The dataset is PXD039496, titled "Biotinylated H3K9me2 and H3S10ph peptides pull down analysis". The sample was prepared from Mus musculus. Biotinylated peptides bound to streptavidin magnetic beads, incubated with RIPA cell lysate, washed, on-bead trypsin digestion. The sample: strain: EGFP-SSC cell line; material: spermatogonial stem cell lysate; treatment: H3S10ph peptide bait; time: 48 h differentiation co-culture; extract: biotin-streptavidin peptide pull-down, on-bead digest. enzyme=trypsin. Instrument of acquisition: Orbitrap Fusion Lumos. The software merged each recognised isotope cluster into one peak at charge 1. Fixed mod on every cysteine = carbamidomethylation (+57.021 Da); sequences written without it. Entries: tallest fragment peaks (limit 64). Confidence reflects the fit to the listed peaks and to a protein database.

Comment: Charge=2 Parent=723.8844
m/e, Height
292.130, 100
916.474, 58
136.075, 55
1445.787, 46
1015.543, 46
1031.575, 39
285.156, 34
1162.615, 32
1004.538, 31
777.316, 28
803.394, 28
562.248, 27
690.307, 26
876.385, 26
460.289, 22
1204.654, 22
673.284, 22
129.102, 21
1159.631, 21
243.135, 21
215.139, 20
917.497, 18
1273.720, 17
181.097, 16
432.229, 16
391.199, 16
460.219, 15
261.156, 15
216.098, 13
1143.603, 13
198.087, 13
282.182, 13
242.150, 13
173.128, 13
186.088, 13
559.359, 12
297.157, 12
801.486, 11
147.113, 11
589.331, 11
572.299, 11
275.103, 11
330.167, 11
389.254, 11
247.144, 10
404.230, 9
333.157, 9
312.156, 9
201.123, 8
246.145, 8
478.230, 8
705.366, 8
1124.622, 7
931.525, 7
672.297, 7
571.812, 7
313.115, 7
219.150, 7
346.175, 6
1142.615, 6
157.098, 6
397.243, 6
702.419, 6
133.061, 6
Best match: VGQFVLIQGEDNK
P(correct): 0.99
PTMs: none
Error: +1.9 ppm
Matched intensity: 31%
Cleavages seen: 9 of 12
Source protein: Origin recognition complex subunit 1 (Orc1, Q9Z1N2)
Protein positions: 48-60
Protein's organism: Mus musculus
Stretches of unproven order: V1-G2, G9-D11
Peak labels:
129.102 a(2)
147.113 y(1)
157.098 b(2)
261.156 y(2)
285.156 b(3)
333.157 int. GQF
404.230 a(4)
432.229 b(4)
562.248 y(5)
672.297 y(6)-H2O
673.284 y(6)-NH3
690.307 y(6)
803.394 y(7)
916.474 y(8)
1015.543 y(9)
1162.615 y(10)